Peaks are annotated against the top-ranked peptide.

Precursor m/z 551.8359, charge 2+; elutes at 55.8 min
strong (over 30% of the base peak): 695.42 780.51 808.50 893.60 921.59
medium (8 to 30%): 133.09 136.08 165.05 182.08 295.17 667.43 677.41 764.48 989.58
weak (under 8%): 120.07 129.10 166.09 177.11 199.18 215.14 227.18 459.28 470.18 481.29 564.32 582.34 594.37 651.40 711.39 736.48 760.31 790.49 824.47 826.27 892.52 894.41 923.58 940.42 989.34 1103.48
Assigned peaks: 182.08 [y1], 295.17 [y2], 892.52 [y7], 989.58 [y8], 481.29 [b4], 594.37 [b5], 695.42 [b6], 808.50 [b7], 921.59 [b8], 677.41 [b6-H2O], 790.49 [b7-H2O], 667.43 [a6], 780.51 [a7], 893.60 [a8], 199.18 [int. LL-CO], 215.14 [int. IT], 227.18 [int. LL], 582.34 [int. PNRIT], 136.08 [immonium Y]
Match: LPNRITLLY [99%]
Calculated mass: 1101.6546 Da | Precursor mass error: +2.4 ppm | Explained intensity: 77% | Cleavages seen: 7 of 8 | Protein: Pecanex-like protein 4 (PCNX4, Q63HM2) | Measured neutral mass: 1101.657 Da | Residues whose order the peaks leave open: N3-R4

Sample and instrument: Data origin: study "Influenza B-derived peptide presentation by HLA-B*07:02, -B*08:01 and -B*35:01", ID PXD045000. Species of origin: Homo sapiens. Recorded for this sample: strain: C1R.B*35:01; material: B-lymphoblastoid cells; genotype: transfected with HLA-B*35:01; treatment: uninfected; extract: HLA class I peptides immunopurified with W6/32 antibody; fraction: pool 8. Protease: none. MS instrument: Q Exactive.